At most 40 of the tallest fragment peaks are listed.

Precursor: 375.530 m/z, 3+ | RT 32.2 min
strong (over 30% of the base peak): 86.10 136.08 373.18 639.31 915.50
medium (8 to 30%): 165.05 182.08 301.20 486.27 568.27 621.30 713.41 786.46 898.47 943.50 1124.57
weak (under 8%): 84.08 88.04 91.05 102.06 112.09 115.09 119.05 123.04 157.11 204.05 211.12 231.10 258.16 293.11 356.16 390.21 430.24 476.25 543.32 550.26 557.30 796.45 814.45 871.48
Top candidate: RTDIARTEY
Match probability: 0.99
Could also be: none close
Modifications: none | Chemical formula: C47H77N15O17 | Explained intensity: 83% | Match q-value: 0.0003 | Protein match: Cytoplasmic dynein 1 heavy chain 1 (DYNC1H1, Q14204) | Position in protein: 3544-3552 | Order not fixed by the main ion series: R1-T2
Annotated peaks: 182.08 (y1+) | 568.27 (y4+) | 639.31 (y5+) | 258.16 (b2+) | 373.18 (b3+) | 486.27 (b4+) | 557.30 (b5+) | 713.41 (b6+) | 814.45 (b7+) | 943.50 (b8+) | 293.11 (y2-H2O+) | 550.26 (y4-H2O+) | 621.30 (y5-H2O+) | 356.16 (b3-NH3+) | 796.45 (b7-H2O+) | 786.46 (a7+) | 915.50 (a8+) | 1124.57 (precursor+) | 231.10 (internal TE) | 86.10 (Imm-L/I) | 88.04 (Imm-D) | 102.06 (Imm-E) | 112.09 (Imm-R-NH3) | 136.08 (Imm-Y)

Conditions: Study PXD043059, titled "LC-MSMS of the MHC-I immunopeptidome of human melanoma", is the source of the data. The specimen is from Homo sapiens. Recorded for this sample: extract: MHC class I immunoprecipitated peptides. The workflow contained no protease digestion step. Tandem mass spectra were obtained on orbitrap.